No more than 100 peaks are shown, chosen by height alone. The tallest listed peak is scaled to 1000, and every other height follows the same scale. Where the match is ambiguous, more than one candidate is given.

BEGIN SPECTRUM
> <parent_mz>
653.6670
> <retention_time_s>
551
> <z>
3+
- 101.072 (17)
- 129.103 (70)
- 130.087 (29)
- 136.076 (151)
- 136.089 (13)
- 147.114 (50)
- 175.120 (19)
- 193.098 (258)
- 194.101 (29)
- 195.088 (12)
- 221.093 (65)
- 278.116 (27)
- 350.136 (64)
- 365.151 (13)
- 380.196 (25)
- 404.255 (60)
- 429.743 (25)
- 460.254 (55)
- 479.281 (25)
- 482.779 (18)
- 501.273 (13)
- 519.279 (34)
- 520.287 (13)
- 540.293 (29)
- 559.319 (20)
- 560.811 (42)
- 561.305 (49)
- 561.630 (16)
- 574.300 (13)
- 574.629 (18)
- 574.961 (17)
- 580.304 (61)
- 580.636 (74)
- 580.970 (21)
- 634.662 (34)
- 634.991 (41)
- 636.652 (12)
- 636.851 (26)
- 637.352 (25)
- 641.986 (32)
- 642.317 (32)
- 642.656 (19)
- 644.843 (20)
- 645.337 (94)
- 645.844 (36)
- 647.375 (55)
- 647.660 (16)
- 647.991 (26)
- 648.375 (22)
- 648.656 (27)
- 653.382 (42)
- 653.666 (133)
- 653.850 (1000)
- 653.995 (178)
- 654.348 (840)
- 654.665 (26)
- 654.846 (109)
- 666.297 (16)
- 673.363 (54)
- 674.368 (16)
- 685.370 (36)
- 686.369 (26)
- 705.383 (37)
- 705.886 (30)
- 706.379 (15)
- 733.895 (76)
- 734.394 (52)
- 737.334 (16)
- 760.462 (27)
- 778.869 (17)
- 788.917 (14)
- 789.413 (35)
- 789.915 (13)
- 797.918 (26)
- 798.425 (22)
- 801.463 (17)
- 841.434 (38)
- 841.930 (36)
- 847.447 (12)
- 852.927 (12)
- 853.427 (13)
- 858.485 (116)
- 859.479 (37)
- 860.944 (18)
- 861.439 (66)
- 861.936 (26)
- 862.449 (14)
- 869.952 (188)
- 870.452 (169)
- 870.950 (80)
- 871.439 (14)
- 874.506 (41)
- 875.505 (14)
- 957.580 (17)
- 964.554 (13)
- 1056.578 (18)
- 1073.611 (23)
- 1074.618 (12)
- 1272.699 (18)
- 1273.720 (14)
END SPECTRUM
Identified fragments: [(147.114, "y1"), (404.255, "y4"), (519.279, "y5"), (647.375, "y6"), (760.462, "y7"), (874.506, "y8"), (1073.611, "y10"), (1272.699, "y12"), (636.851, "y12++"), (705.383, "y13++"), (733.895, "y14++"), (797.918, "y15++"), (841.434, "y16++"), (869.952, "y17++"), (580.304, "y17+++"), (634.662, "y18+++"), (221.093, "b2"), (278.116, "b3"), (365.151, "b4"), (129.103, "y1-H2O"), (130.087, "y1-NH3"), (501.273, "y5-H2O"), (1056.578, "y10-NH3"), (788.917, "y15-H2O++"), (789.413, "y15-NH3++"), (860.944, "y17-H2O++"), (861.439, "y17-NH3++"), (193.098, "a2"), (647.660, "precursor-H2O+++"), (647.991, "precursor-NH3+++"), (653.666, "precursor+++"), (195.088, "internal-GH"), (101.072, "immonium Q"), (136.076, "immonium Y"), (194.101, "a2 isotope"), (520.287, "y5 isotope"), (580.636, "y17+++ isotope"), (580.970, "y17+++ 2nd isotope"), (634.991, "y18+++ isotope"), (637.352, "y12++ isotope"), (648.375, "y6 isotope"), (653.995, "precursor+++ isotope"), (705.886, "y13++ isotope"), (734.394, "y14++ isotope"), (789.915, "y15-NH3++ isotope"), (798.425, "y15++ isotope"), (841.930, "y16++ isotope"), (861.936, "y17-NH3++ isotope"), (870.452, "y17++ isotope"), (870.950, "y17++ 2nd isotope"), (875.505, "y8 isotope"), (1074.618, "y10 isotope")]
Shortlist:
1) GYGSQGHAQAQNLKDSGLK, 0.99
Chemical formula: C82H131N27O29
Calculated mass: 1957.9606 Da
Mass error: +9.5 ppm
Bond coverage: 14 of 18
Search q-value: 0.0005
Source protein: Ketol-acid reductoisomerase (NADP(+)) (ilvC, A0A8S0XBV1)
Protein positions: 24-42
Species: Acididesulfobacillus acetoxydans

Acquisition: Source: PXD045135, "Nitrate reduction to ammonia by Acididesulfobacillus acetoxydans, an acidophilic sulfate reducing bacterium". Sample: Acididesulfobacillus acetoxydans. The enzyme used for digestion was trypsin. For these measurements the instrument was Orbitrap Exploris 480 and fragmentation was done by HCD.